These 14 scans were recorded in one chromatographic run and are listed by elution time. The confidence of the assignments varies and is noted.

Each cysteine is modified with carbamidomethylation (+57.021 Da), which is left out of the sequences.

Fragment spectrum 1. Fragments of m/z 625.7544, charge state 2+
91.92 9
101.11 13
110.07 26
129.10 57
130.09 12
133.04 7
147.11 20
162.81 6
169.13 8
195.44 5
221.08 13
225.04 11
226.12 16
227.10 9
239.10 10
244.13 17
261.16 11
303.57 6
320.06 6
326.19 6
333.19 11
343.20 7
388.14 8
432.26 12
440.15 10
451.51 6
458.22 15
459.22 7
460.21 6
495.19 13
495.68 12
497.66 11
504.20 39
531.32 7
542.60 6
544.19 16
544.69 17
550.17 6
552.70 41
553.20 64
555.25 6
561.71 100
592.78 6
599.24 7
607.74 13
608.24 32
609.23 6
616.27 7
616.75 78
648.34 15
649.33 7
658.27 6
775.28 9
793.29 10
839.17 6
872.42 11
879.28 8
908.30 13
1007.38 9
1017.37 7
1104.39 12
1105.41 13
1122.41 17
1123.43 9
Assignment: KDVDEAYMNK with a calcium ion in place of two protons (+37.947 Da) (unlocalised)
P(correct): 90%
What each peak is: 147.11 y1, 261.16 y2, 555.25 y4, 793.29 y6, 1007.38 y8, 504.20 y8^2+, 1122.41 y9, 561.71 y9^2+, 244.13 b2, 343.20 b3, 458.22 b4, 495.68 b8^2+, 1104.39 b9, 552.70 b9^2+, 129.10 y1-H2O, 130.09 y1-NH3, 775.28 y6-H2O, 388.14 y6-H2O^2+, 495.19 y8-H2O^2+, 553.20 y9-NH3^2+, 226.12 b2-H2O, 227.10 b2-NH3, 544.19 b9-NH3^2+, 101.11 a1, 616.75 precursor-H2O^2+, 544.69 b9-NH3^2+ isotope

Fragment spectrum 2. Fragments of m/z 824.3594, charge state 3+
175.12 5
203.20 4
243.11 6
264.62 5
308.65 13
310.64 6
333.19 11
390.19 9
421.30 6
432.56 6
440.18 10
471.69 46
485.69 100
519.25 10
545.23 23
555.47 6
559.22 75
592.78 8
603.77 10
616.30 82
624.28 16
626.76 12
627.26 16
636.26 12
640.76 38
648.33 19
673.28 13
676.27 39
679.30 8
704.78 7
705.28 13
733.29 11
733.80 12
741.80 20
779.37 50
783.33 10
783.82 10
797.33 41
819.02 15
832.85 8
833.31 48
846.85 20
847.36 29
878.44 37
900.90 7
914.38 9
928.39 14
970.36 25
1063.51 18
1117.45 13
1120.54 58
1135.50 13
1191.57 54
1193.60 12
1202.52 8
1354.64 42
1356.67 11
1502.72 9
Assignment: [+27.9949]-TREEECHFYAGGQVYPGEASR
P(correct): 50%
Alternative assignments: T[+27.9949]REEECHFYAGGQVYPGEASR (prob. 20%)
What each peak is, assuming the first: 175.12 y1, 333.19 y3, 519.25 y5, 616.30 y6, 308.65 y6^2+, 779.37 y7, 390.19 y7^2+, 878.44 y8, 1063.51 y10, 1120.54 y11, 1191.57 y12, 1354.64 y13, 673.28 b5, 833.31 b6, 970.36 b7, 485.69 b7^2+, 1117.45 b8, 559.22 b8^2+, 640.76 b9^2+, 676.27 b10^2+, 704.78 b11^2+, 733.29 b12^2+, 797.33 b13^2+, 846.85 b14^2+, 928.39 b15^2+, 243.11 int. GGQ, 733.80 b12^2+ isotope

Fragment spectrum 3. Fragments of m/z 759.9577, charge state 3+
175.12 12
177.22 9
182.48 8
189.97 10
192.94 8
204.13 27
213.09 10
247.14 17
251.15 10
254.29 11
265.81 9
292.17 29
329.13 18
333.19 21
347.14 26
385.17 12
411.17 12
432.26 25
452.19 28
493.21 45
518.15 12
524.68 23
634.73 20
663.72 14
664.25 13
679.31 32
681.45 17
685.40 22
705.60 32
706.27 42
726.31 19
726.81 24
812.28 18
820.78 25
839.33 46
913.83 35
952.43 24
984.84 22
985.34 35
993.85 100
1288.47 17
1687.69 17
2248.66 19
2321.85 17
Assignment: YKCSVCPDYDLCSVCEGK plus a calcium ion in place of two protons (+37.947 Da), site not determined
P(correct): 90%
What each peak is: 204.13 y2, 493.21 y4, 679.31 y6, 839.33 y7, 952.43 y8, 634.73 y10^2+, 820.78 y13^2+, 913.83 y15^2+, 993.85 y16^2+, 705.60 y17^3+, 292.17 b2, 452.19 b3, 663.72 b10^2+, 411.17 y7-H2O^2+, 812.28 y13-NH3^2+, 984.84 y16-H2O^2+, 985.34 y16-NH3^2+, 213.09 int. PD, 329.13 int. CSV-H2O, 347.14 int. CSV

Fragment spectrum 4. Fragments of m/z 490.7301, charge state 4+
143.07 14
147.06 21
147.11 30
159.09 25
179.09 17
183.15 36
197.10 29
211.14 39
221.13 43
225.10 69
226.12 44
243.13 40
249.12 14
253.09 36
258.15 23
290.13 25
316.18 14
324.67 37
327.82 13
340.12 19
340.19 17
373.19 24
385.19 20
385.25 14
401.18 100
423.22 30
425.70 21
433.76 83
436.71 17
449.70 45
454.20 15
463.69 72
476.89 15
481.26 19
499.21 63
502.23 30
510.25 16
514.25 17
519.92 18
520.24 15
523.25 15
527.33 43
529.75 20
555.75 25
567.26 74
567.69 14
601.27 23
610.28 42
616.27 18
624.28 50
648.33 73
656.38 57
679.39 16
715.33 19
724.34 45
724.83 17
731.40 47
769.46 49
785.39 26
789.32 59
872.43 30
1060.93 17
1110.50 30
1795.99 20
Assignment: [+27.9949]-RTDLCDHALHISHDEL
P(correct): 50%
Alternative assignments: RT[+27.9949]DLCDHALHISHDEL (prob. 30%)
What each peak is, assuming the first: 425.70 y7^2+, 401.18 b3, 789.32 b6, 463.69 b7^2+, 499.21 b8^2+, 1110.50 b9, 555.75 b9^2+, 624.28 b10^2+, 724.34 b12^2+, 567.26 b14^3+, 243.13 y2-H2O, 249.12 b4-NH3^2+, 715.33 b12-H2O^2+, 340.12 int. SHD

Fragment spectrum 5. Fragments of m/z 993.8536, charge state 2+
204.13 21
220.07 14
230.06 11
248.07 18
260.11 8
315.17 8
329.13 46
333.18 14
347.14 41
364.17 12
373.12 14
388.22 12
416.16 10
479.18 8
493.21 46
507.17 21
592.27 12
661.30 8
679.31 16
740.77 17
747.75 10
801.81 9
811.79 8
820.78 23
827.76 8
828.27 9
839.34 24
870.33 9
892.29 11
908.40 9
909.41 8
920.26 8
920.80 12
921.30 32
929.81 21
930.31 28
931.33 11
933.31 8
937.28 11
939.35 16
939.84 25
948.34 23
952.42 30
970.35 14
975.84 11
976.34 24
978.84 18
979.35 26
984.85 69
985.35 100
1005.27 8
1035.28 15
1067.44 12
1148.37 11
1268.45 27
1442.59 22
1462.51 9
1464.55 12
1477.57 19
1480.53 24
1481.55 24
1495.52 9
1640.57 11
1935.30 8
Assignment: CSVCPDYDLCSVCEGK with a calcium ion in place of two protons (+37.947 Da) (unlocalised)
P(correct): 90%
What each peak is: 204.13 y2, 333.18 y3, 493.21 y4, 592.27 y5, 679.31 y6, 839.34 y7, 952.42 y8, 1067.44 y9, 1480.53 y12, 740.77 y12^2+, 1640.57 y13, 820.78 y13^2+, 870.33 y14^2+, 248.07 b2, 347.14 b3, 507.17 b4, 920.26 b7, 1035.28 b8, 1148.37 b9, 315.17 y3-H2O, 811.79 y13-H2O^2+, 230.06 b2-H2O, 329.13 b3-H2O, 220.07 a2, 984.85 precursor-H2O^2+, 985.35 precursor-NH3^2+, 260.11 int. VC

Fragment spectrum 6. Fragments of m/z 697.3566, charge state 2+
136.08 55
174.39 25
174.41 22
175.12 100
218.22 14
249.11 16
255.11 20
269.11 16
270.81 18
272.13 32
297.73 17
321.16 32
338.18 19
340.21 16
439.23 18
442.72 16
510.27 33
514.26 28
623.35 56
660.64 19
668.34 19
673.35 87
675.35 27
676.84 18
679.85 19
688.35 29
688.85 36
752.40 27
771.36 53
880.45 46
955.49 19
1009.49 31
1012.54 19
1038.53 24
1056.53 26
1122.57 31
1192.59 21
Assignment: [+27.9949]-SRLEQEIATYR
P(correct): 85%
Chemical formula: C59H96N18O21
Precursor mass error: -0.8 ppm
Matched intensity: 66%
What each peak is: 175.12 y1, 338.18 y2, 439.23 y3, 510.27 y4, 623.35 y5, 752.40 y6, 880.45 y7, 1009.49 y8, 1122.57 y9, 272.13 b2, 514.26 b4, 771.36 b6, 442.72 b7^2+, 955.49 b8, 1056.53 b9, 321.16 y2-NH3, 255.11 b2-NH3, 1038.53 b9-H2O, 688.35 precursor-H2O^2+, 688.85 precursor-NH3^2+, 136.08 immonium Y

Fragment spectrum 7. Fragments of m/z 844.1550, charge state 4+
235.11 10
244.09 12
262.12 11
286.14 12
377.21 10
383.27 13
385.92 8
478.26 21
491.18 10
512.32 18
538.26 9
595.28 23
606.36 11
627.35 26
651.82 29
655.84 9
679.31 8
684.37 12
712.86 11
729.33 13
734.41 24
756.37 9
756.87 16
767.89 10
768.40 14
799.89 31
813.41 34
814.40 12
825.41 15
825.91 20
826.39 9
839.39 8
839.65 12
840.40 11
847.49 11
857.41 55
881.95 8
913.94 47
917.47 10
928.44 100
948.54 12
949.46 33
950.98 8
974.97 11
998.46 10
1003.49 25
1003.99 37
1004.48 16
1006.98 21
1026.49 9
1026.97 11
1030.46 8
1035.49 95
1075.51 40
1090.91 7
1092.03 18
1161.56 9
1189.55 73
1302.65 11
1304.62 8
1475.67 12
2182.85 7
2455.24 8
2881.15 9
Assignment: RLLEDGEDFNLGDALDSSNSM[+15.9949]QTIQKTTTR at M+2
P(correct): 99%
Chemical formula: C138H227N41O55S
Matched intensity: 83%
What each peak is: 377.21 y3, 478.26 y4, 606.36 y5, 734.41 y6, 847.49 y7, 948.54 y8, 655.84 y11^2+, 712.86 y12^2+, 756.37 y13^2+, 799.89 y14^2+, 857.41 y15^2+, 913.94 y16^2+, 949.46 y17^2+, 1006.98 y18^2+, 1035.49 y19^2+, 1092.03 y20^2+, 383.27 b3, 512.32 b4, 627.35 b5, 684.37 b6, 813.41 b7, 928.44 b8, 1075.51 b9, 1189.55 b10, 595.28 b10^2+, 651.82 b11^2+, 767.89 y14-CH4SO^2+, 825.41 y15-CH4SO^2+, 881.95 y16-CH4SO^2+, 917.47 y17-CH4SO^2+, 998.46 y18-NH3^2+, 1003.49 y19-CH4SO^2+, 1026.49 y19-H2O^2+, 1026.97 y19-NH3^2+, 729.33 b13-NH3^2+, 839.39 precursor-NH3^4+, 244.09 int. GDA, 262.12 int. FN, 286.14 int. LGD, 756.87 y13^2+ isotope, 825.91 y15-CH4SO^2+ isotope, 839.65 precursor-NH3^4+ isotope, 1003.99 y19-CH4SO^2+ isotope

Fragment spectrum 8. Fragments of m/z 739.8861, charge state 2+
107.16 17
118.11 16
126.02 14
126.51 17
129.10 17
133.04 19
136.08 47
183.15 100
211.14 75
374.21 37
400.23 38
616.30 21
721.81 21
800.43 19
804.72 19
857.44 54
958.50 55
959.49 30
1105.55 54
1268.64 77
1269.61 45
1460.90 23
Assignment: PIYFTGLASEPGAR
P(correct): 99%
Chemical formula: C68H103N17O20
Precursor mass error: +0.8 ppm
Matched intensity: 71%
Peptide ends: one end was not made by the enzyme
What each peak is: 400.23 y4, 616.30 y6, 800.43 y8, 857.44 y9, 958.50 y10, 1105.55 y11, 1268.64 y12, 211.14 b2, 374.21 b3, 183.15 a2, 136.08 immonium Y

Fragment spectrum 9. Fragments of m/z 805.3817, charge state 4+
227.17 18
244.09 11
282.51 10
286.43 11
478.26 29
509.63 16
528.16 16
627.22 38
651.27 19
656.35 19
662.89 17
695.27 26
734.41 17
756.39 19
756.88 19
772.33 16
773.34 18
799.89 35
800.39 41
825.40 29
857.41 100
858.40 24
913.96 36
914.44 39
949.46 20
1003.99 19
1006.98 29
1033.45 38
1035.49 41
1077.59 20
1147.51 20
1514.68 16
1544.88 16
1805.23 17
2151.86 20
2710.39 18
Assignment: LLEDGEDFNLGDALDSSNSM[+15.9949]QTIQKTTTR at M+3
P(correct): 85%
Chemical formula: C132H215N37O54S
Matched intensity: 55%
What each peak is: 478.26 y4, 734.41 y6, 756.39 y13^2+, 799.89 y14^2+, 857.41 y15^2+, 913.96 y16^2+, 949.46 y17^2+, 1006.98 y18^2+, 1035.49 y19^2+, 227.17 b2, 772.33 b7, 1033.45 b9, 825.40 y15-CH4SO^2+, 244.09 int. GDA, 773.34 b7 isotope, 800.39 y14^2+ isotope

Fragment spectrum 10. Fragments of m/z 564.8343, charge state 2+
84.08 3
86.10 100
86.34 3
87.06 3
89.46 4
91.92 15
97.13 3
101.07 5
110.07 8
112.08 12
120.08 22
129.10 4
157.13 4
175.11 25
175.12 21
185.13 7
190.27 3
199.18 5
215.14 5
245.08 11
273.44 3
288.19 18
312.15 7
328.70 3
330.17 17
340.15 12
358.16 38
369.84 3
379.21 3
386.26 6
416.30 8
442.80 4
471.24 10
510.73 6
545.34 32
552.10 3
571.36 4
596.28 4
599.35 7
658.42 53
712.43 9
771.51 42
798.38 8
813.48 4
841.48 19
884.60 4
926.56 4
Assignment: [+27.9949]-ESILLKELR
P(correct): 65%
What each peak is: 175.12 y1, 545.34 y4, 658.42 y5, 771.51 y6, 386.26 y6^2+, 884.60 y7, 442.80 y7^2+, 245.08 b2, 358.16 b3, 471.24 b4, 712.43 b6, 841.48 b7, 340.15 b3-H2O, 330.17 a3, 84.08 immonium K-NH3, 86.10 immonium L/I

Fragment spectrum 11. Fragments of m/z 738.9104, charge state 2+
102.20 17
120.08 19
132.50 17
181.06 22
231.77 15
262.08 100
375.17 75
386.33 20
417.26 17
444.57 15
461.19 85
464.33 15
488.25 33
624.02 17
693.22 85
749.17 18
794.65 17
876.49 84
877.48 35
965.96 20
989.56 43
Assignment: NM[+15.9949]LLIPTSFSPLK
P(correct): 85%
Chemical formula: C68H113N15O19S
Precursor mass error: +0.3 ppm
Matched intensity: 46%
Peptide ends: one end was not made by the enzyme
What each peak is: 876.49 y8, 989.56 y9, 262.08 b2, 375.17 b3, 488.25 b4, 120.08 immonium F

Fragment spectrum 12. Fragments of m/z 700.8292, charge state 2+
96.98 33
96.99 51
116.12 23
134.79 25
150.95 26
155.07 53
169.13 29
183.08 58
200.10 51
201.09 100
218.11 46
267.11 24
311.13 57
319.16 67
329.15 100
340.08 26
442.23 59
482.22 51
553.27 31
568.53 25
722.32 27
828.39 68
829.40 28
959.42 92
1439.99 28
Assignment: [+27.9949]-TAQIMFQAYGDK
P(correct): 85%
Chemical formula: C62H93N15O20S
Precursor mass error: -0.3 ppm
Matched intensity: 62%
What each peak is: 319.16 y3, 482.22 y4, 553.27 y5, 828.39 y7, 959.42 y8, 201.09 b2, 329.15 b3, 442.23 b4, 183.08 b2-H2O, 311.13 b3-H2O, 200.10 int. AQ

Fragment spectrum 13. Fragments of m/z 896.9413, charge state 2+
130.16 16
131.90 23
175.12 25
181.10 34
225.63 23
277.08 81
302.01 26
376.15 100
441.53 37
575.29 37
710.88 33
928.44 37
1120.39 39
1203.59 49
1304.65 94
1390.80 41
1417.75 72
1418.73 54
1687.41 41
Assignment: M[+15.9949]EVLTDSEGWILIDR
P(correct): 90%
Chemical formula: C78H125N19O27S
Precursor mass error: -1.8 ppm
Matched intensity: 49%
What each peak is: 175.12 y1, 1203.59 y10, 1304.65 y11, 1417.75 y12, 277.08 b2, 376.15 b3

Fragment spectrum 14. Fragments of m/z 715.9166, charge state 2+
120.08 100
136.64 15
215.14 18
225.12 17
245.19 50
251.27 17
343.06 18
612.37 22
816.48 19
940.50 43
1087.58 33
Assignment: EIQKLAEQFVLL
P(correct): 90%
Chemical formula: C67H111N15O19
Precursor mass error: +0.4 ppm
Matched intensity: 80%
Peptide ends: one end was not made by the enzyme
What each peak is: 245.19 y2, 612.37 b5, 940.50 b8, 1087.58 b9, 225.12 b2-H2O, 215.14 a2, 120.08 immonium F

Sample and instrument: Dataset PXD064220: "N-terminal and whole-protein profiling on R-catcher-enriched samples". Sample: Homo sapiens. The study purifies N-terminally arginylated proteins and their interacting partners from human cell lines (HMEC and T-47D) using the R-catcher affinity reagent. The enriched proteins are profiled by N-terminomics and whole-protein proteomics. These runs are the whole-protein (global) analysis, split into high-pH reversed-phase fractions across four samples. R-catcher pull-down; lysis in guanidine with TCEP and chloroacetamide; tryptic digestion; high-pH RPLC fractionation concatenated to 12 fractions; nano-LC C18 50 cm, Q Exactive, data-dependent MS/MS. Conditions of this sample: material: cell line lysate, R-catcher-enriched proteins; treatment: R-catcher pull-down (N-terminal arginylation binder); extract: whole-protein tryptic digest, high-pH RPLC fractionated; fraction: high-pH fraction 05. Protein digestion was performed with trypsin. Spectra from Q Exactive, fragmentation method HCD.